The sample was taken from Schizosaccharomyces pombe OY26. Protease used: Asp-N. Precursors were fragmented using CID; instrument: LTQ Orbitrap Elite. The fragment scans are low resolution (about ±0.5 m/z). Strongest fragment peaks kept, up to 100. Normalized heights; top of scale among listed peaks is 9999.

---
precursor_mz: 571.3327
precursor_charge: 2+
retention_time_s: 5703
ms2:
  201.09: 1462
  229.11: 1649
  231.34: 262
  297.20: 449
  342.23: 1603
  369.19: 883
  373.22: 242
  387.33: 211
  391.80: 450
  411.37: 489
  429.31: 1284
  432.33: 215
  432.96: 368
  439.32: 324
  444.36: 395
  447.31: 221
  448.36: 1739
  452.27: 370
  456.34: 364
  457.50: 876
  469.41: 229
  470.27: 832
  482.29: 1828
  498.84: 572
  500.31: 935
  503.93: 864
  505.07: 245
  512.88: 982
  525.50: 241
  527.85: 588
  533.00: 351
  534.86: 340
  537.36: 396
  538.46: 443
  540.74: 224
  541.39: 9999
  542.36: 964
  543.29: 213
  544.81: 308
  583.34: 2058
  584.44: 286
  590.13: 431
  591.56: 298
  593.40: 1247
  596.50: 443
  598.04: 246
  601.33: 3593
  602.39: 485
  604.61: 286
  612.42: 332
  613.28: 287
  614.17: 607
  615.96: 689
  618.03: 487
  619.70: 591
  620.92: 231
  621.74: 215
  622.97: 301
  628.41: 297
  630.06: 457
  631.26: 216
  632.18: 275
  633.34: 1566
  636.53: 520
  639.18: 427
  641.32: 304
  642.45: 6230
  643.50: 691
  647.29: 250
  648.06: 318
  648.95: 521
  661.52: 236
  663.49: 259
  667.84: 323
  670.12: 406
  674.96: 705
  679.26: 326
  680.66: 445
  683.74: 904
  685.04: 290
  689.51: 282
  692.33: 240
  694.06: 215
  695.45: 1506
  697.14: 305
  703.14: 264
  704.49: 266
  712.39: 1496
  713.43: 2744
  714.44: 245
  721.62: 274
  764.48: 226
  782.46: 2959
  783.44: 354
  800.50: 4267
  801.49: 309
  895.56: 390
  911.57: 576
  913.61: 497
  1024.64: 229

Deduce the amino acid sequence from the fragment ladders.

The neutral mass calculated from the precursor m/z 571.3327 and charge 2+ is 1140.651 Da.

In the y series, reading runs from the C-terminus and begins at water plus a proton (19.018):
y2 231.34: +212.32 = a gap consistent with D + P, or L/I + V
y3 387.33: +155.99 = R
y4 444.36: +57.03 = G
y5 541.39: +97.03 = P
y6 642.45: +101.06 = T
y7 713.43: +70.98 = A
y8 800.50: +87.07 = S
y9 913.61: +113.11 = L/I
The last y ion falls 228.05 short of MH+, which corresponds to a gap consistent with D + L/I, or E + V, or M + P, or N + N

b ladder (N-terminus first), start = proton (1.007):
b2 229.11: +228.10 = a gap consistent with D + L/I, or E + V, or M + P, or N + N
b3 342.23: +113.12 = L/I
b4 429.31: +87.08 = S
b5 500.31: +71.00 = A
b6 601.33: +101.02 = T
b ion 911.57: +310.24 = a gap consistent with F + Y, or M(+15.99) + Y
b ion 1024.64: +113.07 = L/I
End of the b ladder to MH+ - H2O: 99.01 = V

Together the steps give <228.10>LSATPGRLV, with each open stretch written as its mass. Leu and Ile weigh the same, so both are written L.

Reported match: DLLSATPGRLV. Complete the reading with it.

The gap of 228.10 is DL, calculated 228.111.
The peptide's calculated mass is 1140.650 Da.

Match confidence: 0.99
Fragment ions:
201.09: a2
229.11: b2
231.34: y2
342.23: b3
387.33: y3
429.31: b4
444.36: y4
457.50: y9 2+
482.29: b5-H2O
500.31: b5
512.88: b10 2+
541.39: y5
542.36: y5 isotope
583.34: b6-H2O
584.44: b6-H2O isotope
601.33: b6
602.39: b6 isotope
642.45: y6
643.50: y6 isotope
695.45: y7-H2O
713.43: y7
714.44: y7 isotope
782.46: y8-H2O
800.50: y8
801.49: y8 isotope
895.56: y9-H2O
911.57: b9
913.61: y9
1024.64: b10